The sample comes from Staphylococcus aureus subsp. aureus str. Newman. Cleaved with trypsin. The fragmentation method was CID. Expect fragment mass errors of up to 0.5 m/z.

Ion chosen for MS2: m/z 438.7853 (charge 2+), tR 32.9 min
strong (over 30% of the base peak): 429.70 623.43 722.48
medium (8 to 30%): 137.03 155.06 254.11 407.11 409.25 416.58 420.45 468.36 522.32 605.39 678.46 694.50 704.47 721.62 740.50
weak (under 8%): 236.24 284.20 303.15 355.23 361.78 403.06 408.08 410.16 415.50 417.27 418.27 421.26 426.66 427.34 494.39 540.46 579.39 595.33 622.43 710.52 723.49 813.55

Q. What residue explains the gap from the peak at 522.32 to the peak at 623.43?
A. The gap amounts to 101.11; the matching residue is threonine (T) at residue mass 101.05.

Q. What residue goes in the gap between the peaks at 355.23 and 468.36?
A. Measured gap 113.13 versus residue mass 113.08: a match to leucine or isoleucine (L/I).

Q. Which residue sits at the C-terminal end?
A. Lysine, written K.

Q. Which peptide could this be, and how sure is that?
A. R[+10.0083]IEITVK[+8.0142] - 99%

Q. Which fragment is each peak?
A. 137.03 y1-H2O, 155.06 y1, 236.24 y2-H2O, 254.11 y2, 355.23 y3, 409.25 b3, 410.16 b3 isotope, 429.70 parent-H2O++, 468.36 y4, 494.39 a4, 522.32 b4, 579.39 y5-H2O, 595.33 a5, 605.39 b5-H2O, 623.43 b5, 694.50 a6, 704.47 b6-H2O, 710.52 y6, 722.48 b6, 723.49 b6 isotope

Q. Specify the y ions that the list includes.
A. y1, y2, y3, y4 and y6.

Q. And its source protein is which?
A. 65 kDa membrane protein (NWMN_1872, A6QIG2), residues 359 to 365.

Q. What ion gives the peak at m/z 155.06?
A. mz=155.06; ion=y1; description=the last residue (K), charge 1+

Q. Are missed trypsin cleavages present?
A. It has none.